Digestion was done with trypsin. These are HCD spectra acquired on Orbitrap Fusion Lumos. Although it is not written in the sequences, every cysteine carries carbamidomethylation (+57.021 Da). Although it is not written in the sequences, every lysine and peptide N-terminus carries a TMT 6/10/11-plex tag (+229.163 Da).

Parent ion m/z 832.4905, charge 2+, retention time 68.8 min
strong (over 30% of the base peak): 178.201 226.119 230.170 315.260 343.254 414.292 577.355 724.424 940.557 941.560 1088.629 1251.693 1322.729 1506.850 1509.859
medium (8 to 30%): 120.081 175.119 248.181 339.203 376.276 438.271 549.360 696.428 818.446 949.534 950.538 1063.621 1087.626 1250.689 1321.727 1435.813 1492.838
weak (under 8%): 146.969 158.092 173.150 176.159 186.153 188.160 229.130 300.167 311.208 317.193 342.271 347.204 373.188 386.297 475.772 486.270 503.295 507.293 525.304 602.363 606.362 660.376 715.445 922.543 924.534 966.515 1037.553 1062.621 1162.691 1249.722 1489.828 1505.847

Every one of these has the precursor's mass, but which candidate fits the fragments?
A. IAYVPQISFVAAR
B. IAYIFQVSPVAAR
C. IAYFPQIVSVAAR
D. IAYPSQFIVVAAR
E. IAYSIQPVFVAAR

Choice C, IAYFPQIVSVAAR.

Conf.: very strong
Peaks accounted for: 175.119 -> y1, 317.193 -> y3, 503.295 -> y5, 602.363 -> y6, 715.445 -> y7, 940.557 -> y9, 1087.626 -> y10, 1250.689 -> y11, 1321.727 -> y12, 343.254 -> b1, 414.292 -> b2, 577.355 -> b3, 724.424 -> b4, 949.534 -> b6, 1062.621 -> b7, 158.092 -> y1-NH3, 229.130 -> y2-NH3, 300.167 -> y3-NH3, 486.270 -> y5-NH3, 922.543 -> y9-H2O, 315.260 -> a1, 386.297 -> a2, 549.360 -> a3, 696.428 -> a4, 339.203 -> internal PQI, 373.188 -> internal FPQ, 438.271 -> internal PQIV, 525.304 -> internal PQIVS, 120.081 -> Imm-F, 230.170 -> cleaved tag